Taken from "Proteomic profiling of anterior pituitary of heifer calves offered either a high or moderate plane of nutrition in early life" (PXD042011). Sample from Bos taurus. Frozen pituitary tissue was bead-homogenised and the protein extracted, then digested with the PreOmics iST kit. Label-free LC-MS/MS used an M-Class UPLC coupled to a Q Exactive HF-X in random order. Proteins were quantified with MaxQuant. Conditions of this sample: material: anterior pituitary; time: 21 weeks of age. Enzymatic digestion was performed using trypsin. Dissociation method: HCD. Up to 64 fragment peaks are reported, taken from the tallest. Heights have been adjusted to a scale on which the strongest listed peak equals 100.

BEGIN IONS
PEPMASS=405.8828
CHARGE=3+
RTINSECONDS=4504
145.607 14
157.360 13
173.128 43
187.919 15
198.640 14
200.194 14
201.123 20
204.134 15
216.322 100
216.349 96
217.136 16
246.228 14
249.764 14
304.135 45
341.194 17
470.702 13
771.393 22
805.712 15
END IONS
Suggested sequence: LSLMPWFHGK [90%]
PTMs: none | Chemical formula: C59H86N14O12S | Monoisotopic mass: 1214.6270 Da | Precursor error: -0.4 ppm | Bonds covered: 4 of 9 | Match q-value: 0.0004 | Order taken from the database: L1-S2, L3-M4, P5-F7, G9-K10
Ion assignments: 173.13 a2, 201.12 b2, 204.13 y2, 341.19 y3, 771.39 y6